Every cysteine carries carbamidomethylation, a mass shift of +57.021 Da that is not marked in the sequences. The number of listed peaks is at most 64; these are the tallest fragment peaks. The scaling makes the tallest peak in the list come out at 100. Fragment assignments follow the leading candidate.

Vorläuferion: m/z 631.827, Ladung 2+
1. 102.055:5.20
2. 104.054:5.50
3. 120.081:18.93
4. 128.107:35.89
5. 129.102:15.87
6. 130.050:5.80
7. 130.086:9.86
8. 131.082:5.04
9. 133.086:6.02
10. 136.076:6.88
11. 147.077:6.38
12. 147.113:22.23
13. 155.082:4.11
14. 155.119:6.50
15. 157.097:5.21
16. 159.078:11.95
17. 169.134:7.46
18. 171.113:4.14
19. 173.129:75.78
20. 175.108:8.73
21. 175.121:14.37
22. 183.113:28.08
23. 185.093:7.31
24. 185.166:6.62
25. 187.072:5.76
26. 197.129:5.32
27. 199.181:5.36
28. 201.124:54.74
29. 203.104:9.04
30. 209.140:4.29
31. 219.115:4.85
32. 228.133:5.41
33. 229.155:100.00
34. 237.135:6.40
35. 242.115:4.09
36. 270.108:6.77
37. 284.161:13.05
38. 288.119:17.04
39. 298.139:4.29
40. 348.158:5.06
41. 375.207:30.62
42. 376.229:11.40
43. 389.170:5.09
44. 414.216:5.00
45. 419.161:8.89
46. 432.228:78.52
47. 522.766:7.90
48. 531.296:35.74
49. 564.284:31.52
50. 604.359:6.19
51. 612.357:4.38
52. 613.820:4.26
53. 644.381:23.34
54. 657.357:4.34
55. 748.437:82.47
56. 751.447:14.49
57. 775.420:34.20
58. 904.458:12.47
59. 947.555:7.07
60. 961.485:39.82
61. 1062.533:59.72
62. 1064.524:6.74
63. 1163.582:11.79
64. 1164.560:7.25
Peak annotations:
y1	147.11
y3	375.21
y4	432.23
y5	531.30
y6	644.38
y7	775.42
y8	904.46
y9	961.49
y10	1062.53
y11	1163.58
b2	201.12
y1-H2O	129.10
y1-NH3	130.09
y4-H2O	414.22
y10-H2O++	522.77
b2-H2O	183.11
b3-H2O	284.16
a2	173.13
internal-TG-CO	131.08
internal-GP	155.08
internal-VG	157.10
internal-TG	159.08
internal-TT-CO	175.11
internal-TT-H2O	185.09
internal-GE	187.07
internal-TT	203.10
internal-TGE-H2O	270.11
internal-TGE	288.12
internal-TTGE	389.17
internal-TGEM	419.16
imm. E	102.06
imm. M	104.05
Call: VTTGEMIVGPMK (favoured, 80%) / VTTGEMLVGPMK (outside chance, 20%)
Leucine and isoleucine cannot be told apart here.
Measured neutral mass: 1261.639 Da

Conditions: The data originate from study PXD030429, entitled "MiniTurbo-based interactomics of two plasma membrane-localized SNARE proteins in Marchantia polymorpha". The origin of the sample is Marchantia polymorpha. Protease for the digest: trypsin. The measurements used Q Exactive as the mass spectrometer and HCD for fragmentation.